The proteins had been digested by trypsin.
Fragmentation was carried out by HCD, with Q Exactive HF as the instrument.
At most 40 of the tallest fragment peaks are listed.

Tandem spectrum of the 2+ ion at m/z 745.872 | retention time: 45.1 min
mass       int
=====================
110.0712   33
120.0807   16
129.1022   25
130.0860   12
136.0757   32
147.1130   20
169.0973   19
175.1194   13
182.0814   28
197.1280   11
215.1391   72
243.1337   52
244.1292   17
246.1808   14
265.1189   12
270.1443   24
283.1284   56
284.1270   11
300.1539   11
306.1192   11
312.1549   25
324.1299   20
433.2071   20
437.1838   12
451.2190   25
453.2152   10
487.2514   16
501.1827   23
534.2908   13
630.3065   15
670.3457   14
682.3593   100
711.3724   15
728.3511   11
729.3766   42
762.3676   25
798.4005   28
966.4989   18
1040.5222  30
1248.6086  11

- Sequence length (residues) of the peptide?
  Residues: 14.

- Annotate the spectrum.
  182.0814 (y1); 283.1284 (y2); 451.2190 (y4); 762.3676 (y7); 1248.6086 (y12); 243.1337 (b2); 300.1539 (b3); 630.3065 (b6); 729.3766 (b7); 1040.5222 (b10); 265.1189 (y2-H2O); 433.2071 (y4-H2O); 711.3724 (b7-H2O); 215.1391 (a2); 169.0973 (internal PA); 197.1280 (internal VP); 244.1292 (internal DK); 270.1443 (internal PAT); 312.1549 (internal PVD); 136.0757 (Y immonium)

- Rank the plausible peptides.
  IEGSDKVPVDPATY, probability 0.99

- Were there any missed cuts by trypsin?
  1 missed: after K6.

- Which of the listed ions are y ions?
  y1, y2, y4, y7 and y12.

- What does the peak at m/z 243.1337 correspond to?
  Peak m/z 243.1337 -> b2: the first 2 residues (IE), charge 1+.

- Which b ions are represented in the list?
  b2, b3, b6, b7 and b10.